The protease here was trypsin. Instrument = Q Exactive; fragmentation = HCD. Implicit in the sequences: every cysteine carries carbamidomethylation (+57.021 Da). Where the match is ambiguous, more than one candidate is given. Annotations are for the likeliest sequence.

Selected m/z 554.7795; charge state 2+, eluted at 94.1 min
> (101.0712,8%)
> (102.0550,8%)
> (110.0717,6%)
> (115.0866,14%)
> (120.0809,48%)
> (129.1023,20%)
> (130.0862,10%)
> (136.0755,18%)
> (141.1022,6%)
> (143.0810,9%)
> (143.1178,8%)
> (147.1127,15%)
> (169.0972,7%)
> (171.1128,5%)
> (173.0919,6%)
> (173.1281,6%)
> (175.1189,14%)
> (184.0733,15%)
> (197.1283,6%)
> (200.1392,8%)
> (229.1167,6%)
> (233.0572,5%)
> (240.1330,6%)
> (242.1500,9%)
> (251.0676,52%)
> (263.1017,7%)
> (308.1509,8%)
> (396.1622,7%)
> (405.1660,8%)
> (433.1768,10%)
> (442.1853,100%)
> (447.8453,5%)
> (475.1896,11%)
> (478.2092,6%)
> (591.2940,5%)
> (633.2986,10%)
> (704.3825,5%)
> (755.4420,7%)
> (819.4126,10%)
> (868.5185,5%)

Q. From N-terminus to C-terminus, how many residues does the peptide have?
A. It contains 10 residues.

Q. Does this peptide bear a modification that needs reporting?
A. Nope.

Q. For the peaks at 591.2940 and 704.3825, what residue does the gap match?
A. Gap: 113.0885 | Match: leucine or isoleucine (L/I) | Residue mass: 113.0841

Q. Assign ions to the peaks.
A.
m/z 147.1127: y1 +K
m/z 478.2092: y4 +DTD
m/z 591.2940: y5 +L
m/z 704.3825: y6 +L
m/z 819.4126: y7 +D
m/z 143.0810: b2 +AA
m/z 129.1023: y1-H2O
m/z 130.0862: y1-NH3
m/z 115.0866: a2
m/z 120.0809: imm. F

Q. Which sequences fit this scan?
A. {"AAFDLLDTDK": "99%"}

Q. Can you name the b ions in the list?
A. b2.

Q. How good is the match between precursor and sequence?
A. Error -0.3 ppm vs. calculated m/z 554.7797.